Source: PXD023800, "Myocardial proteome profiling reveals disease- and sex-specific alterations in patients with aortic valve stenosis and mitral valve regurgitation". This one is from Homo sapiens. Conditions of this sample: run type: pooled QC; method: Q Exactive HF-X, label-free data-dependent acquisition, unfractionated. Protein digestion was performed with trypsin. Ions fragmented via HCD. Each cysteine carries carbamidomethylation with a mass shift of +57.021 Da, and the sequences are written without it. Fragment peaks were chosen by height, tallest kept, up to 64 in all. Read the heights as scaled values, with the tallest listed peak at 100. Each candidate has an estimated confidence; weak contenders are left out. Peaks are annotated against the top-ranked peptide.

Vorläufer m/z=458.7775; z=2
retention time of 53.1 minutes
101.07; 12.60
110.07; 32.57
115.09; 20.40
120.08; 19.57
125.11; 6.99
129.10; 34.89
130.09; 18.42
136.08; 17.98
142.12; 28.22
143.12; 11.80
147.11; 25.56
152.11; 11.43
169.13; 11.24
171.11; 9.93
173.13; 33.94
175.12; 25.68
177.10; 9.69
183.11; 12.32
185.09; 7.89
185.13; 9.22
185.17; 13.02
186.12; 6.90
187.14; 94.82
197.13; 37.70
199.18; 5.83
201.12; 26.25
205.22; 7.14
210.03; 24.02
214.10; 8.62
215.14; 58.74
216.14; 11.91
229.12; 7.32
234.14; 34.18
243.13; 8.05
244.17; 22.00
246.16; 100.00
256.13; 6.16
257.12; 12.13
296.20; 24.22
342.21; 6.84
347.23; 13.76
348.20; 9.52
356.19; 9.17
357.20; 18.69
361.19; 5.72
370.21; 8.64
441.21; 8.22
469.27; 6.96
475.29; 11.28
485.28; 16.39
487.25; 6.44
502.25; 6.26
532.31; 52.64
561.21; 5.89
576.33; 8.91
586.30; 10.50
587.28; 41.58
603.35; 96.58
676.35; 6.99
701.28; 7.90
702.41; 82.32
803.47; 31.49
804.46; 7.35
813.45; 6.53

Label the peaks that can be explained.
{"y1-H2O": 129.10, "y1-NH3": 130.09, "int(VA-CO)": 143.12, "y1": 147.11, "int(VA)": 171.11, "int(TV-CO)": 173.13, "int(TV-H2O)": 183.11, "int(AI)": 185.13, "a2": 187.14, "b2-H2O": 197.13, "int(TV)": 201.12, "b2": 215.14, "y2-H2O": 216.14, "y2": 234.14, "int(AGGA)": 257.12, "b3-H2O": 296.20, "y3": 347.23, "y5": 475.29, "y6": 532.31, "y7": 603.35, "y8": 702.41, "y9": 803.47}

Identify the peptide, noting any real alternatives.
LTVAGGAISK
Certainty: near certain

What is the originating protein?
Titin (TTN, Q8WZ42), residues 2615 to 2624.

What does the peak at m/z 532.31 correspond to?
m/z 532.31 corresponds to y6, i.e. the last 6 residues (GGAISK), charge 1+.

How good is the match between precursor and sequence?
Theoretical m/z 458.7767; mass error +1.7 ppm.